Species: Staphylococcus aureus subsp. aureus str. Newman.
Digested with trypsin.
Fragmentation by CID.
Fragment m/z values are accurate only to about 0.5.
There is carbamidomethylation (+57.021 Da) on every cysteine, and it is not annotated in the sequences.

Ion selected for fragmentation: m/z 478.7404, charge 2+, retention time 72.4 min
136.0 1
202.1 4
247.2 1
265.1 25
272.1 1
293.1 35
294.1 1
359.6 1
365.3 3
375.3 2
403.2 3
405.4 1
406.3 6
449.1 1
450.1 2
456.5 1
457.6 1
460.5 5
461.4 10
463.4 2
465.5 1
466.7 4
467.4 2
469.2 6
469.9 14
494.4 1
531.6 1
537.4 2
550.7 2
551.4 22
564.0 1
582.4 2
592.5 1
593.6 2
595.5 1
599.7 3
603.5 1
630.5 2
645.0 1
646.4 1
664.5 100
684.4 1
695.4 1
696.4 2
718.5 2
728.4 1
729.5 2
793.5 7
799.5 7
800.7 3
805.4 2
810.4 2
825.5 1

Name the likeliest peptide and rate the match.
- YELGEAFK: confident, 99%

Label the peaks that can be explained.
265.1 a(2)
293.1 b(2)
365.3 y(3)
406.3 b(3)
469.9 precursor-H2O 2+
551.4 y(5)
664.5 y(6)
793.5 y(7)